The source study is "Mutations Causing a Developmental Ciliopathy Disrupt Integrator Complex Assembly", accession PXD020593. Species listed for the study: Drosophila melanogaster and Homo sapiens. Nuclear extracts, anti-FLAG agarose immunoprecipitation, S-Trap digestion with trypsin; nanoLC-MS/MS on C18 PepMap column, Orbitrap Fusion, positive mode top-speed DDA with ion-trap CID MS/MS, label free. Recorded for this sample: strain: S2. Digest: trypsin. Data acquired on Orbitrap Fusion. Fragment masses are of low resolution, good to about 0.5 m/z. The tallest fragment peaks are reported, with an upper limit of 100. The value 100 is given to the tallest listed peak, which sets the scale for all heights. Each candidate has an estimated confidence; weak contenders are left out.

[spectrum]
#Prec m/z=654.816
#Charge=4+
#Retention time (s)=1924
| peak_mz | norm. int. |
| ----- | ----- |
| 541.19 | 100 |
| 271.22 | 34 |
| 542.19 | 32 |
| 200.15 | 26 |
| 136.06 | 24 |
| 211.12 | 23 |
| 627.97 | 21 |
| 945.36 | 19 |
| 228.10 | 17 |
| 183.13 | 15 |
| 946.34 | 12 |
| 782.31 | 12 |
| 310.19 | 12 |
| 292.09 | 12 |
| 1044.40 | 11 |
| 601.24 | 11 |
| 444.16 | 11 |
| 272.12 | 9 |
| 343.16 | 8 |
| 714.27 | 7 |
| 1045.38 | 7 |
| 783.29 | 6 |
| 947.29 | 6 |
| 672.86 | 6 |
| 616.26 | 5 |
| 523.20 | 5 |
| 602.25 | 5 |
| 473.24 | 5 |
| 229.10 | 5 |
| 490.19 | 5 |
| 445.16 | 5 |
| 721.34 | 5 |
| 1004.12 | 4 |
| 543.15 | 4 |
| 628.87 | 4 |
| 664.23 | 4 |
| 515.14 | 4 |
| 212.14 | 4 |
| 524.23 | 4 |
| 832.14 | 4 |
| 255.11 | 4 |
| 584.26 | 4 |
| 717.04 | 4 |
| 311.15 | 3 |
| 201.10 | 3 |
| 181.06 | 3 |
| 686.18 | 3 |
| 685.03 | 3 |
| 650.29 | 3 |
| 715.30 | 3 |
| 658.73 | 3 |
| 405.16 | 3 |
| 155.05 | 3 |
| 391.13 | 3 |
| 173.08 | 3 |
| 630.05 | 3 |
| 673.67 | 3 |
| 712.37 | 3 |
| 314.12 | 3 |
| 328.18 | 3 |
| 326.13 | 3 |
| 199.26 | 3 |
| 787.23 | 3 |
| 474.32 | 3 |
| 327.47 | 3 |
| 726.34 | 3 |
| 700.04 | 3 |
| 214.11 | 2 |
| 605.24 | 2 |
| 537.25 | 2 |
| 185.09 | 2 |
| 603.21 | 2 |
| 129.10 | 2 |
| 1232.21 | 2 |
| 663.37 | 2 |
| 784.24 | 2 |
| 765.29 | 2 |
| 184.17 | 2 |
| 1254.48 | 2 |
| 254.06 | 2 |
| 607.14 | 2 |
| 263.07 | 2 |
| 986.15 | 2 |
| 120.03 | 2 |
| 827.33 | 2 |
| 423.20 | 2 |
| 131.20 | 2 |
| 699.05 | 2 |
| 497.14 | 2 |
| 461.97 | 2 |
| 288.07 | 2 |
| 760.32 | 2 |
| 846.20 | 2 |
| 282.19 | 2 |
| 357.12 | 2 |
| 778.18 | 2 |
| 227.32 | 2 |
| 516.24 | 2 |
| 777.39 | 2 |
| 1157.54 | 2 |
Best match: NLDGDDSDDGSGTLPLVYQLPTAPR - 0.99
Calculated mass: 2615.2351 Da | Matched intensity: 58% | Source protein: Eukaryotic initiation factor 4B (eIF4B, Q7PLL3) | Position in protein: 40-64 | Species: Drosophila melanogaster | Order not shown by the fragments: N1-L2, D3-D5, D6-D8, D9-L14, Q19-L20, P24-R25
Labelled peaks:
- y5, 541.19
- y5^2, 271.22
- y5+i, 542.19
- a2, 200.15
- imm(Y), 136.06
- b2-NH3, 211.12
- y11^2, 627.97
- y8, 945.36
- b2, 228.10
- y8+i, 946.34
- y7, 782.31
- y9, 1044.40
- y4, 444.16
- y2, 272.12
- y3, 343.16
- y9+i, 1045.38
- y7+i, 783.29
- b5, 515.14
- b8, 832.14
- y2-NH3, 255.11
- y2-H2O, 254.06
- b5-H2O, 497.14
- y10, 1157.54